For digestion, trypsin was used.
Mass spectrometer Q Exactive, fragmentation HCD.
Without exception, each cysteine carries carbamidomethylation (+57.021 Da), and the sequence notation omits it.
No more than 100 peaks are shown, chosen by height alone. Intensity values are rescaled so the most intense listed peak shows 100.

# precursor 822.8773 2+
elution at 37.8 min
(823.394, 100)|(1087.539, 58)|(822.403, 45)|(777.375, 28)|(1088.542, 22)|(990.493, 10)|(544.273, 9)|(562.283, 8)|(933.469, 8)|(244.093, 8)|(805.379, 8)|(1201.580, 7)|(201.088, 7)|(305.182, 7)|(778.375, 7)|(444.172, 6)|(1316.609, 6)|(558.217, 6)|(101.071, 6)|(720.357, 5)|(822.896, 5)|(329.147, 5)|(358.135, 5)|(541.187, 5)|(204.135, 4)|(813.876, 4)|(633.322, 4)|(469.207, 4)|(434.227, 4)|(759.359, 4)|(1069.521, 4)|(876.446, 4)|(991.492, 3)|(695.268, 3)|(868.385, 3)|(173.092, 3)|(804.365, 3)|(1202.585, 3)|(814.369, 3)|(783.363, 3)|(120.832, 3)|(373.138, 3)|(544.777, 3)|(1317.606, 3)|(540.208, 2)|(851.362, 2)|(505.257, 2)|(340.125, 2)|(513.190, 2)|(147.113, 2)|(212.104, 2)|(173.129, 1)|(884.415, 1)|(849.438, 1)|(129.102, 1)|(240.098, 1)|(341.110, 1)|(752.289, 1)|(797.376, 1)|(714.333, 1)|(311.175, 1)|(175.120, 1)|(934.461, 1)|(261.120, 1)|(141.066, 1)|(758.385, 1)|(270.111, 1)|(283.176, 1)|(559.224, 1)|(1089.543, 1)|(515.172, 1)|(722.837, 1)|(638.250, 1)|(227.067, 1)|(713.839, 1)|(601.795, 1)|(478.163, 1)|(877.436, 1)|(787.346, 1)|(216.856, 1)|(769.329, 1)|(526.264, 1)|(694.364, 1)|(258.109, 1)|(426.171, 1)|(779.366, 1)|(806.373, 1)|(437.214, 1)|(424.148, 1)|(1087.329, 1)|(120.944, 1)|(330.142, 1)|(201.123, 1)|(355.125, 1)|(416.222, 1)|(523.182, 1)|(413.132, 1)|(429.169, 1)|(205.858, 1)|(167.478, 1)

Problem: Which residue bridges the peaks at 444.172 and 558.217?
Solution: The spacing of 114.045 matches asparagine (N), whose residue mass is 114.043.

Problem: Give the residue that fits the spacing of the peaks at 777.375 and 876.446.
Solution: The spacing of 99.071 matches valine (V), whose residue mass is 99.068.

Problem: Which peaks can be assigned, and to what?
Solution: 147.113 y1 +K | 204.135 y2 +G | 305.182 y3 +T | 434.227 y4 +E | 505.257 y5 +A | 562.283 y6 +G | 633.322 y7 +A | 720.357 y8 +S | 777.375 y9 +G | 876.446 y10 +V | 933.469 y11 +G | 990.493 y12 +G | 1087.539 y13 +P | 544.273 y13++ | 1201.580 y14 +N | 1316.609 y15 +D | 722.837 y16++ +Q | 201.088 b2 +AE | 329.147 b3 +Q | 444.172 b4 +D | 558.217 b5 +N | 868.385 b9 | 129.102 y1-H2O | 759.359 y9-H2O | 1069.521 y13-H2O | 713.839 y16-H2O++ | 714.333 y16-NH3++ | 540.208 b5-H2O | 541.187 b5-NH3 | 638.250 b6-NH3 | 695.268 b7-NH3 | 752.289 b8-NH3 | 851.362 b9-NH3 | 173.092 a2 | 813.876 p-H2O++ | 212.104 int(NP) | 240.098 int(EQ-H2O) | 244.093 int(QD) | 258.109 int(EQ) | 311.175 int(PGGV) | 355.125 int(EQD-H2O) | 358.135 int(QDN) | 373.138 int(EQD) | 101.071 imm Q | 544.777 y13++ isotope | 559.224 b5 isotope | 778.375 y9 isotope | 991.492 y12 isotope | 1088.542 y13 isotope | 1089.543 y13 2nd isotope | 1202.585 y14 isotope | 1317.606 y15 isotope

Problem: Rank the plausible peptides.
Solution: AEQDNPGGVGSAGAETGK
Confidence: very high, 99%

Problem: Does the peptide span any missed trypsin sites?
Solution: None were missed.